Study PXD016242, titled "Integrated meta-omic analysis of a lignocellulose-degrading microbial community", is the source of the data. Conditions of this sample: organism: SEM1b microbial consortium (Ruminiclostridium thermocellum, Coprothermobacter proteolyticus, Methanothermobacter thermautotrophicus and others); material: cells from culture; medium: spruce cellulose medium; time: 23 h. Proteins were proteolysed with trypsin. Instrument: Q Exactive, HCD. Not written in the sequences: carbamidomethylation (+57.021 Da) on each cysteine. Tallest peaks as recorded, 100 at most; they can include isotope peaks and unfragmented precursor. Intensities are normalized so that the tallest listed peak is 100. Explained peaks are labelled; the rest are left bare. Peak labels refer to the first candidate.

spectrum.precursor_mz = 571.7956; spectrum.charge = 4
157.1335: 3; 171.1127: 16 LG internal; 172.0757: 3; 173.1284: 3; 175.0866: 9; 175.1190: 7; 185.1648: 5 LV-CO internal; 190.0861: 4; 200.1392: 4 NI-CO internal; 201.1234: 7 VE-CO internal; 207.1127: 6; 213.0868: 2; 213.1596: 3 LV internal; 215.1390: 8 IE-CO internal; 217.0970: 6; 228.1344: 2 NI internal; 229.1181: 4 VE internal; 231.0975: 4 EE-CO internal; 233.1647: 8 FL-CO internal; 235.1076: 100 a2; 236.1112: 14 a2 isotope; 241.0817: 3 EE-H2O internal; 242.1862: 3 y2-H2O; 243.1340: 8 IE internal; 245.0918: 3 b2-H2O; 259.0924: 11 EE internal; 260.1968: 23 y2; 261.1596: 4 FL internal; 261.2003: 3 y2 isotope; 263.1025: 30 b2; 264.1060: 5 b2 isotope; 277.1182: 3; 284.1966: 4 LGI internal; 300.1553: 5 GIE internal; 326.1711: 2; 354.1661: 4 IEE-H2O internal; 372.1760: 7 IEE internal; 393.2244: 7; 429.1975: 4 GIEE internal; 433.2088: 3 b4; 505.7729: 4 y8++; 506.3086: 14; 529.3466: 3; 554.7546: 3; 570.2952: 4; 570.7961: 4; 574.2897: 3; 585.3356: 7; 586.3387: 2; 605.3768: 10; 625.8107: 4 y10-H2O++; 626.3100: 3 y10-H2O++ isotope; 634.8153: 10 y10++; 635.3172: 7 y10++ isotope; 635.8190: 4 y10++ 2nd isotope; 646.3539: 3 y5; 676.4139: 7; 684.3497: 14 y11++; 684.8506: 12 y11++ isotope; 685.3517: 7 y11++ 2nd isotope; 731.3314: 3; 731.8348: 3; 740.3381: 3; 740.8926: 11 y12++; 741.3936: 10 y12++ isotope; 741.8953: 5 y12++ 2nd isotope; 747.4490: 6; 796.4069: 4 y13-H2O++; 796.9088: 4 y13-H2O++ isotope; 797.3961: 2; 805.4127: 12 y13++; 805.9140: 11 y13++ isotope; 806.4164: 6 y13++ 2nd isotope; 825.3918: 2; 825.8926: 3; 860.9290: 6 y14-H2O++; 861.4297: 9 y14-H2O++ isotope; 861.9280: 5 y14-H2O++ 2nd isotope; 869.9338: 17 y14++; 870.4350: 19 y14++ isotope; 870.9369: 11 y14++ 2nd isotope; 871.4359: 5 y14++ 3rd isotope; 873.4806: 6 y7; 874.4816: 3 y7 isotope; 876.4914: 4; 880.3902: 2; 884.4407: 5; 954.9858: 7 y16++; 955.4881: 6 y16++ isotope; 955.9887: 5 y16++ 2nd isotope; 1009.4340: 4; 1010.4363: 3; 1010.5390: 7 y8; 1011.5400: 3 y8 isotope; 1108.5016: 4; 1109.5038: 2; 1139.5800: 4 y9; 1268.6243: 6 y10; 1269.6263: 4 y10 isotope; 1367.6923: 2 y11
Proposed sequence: DFLGIEELVEEHNIRDDLK
P(correct): 0.99
Mods: none | Chemical formula: C100H158N26O35 | Calculated monoisotopic mass: 2283.1383 Da | Backbone bonds with an ion: 13 of 18 | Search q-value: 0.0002 | Source protein: ATP phosphoribosyltransferase regulatory subunit (hisZ, A3DJE9) | Residues: 193-211 | Organism: Acetivibrio thermocellus | Precursor neutral mass: 2283.153 Da
Another precursor seems to contribute: AYGQSSVFEAAVIFAR (3+, m/z 572.63): y1 = 175.12, y3 = 393.22, y4 = 506.31, y5 = 605.38, y6 = 676.41, y7 = 747.45, y8 = 876.49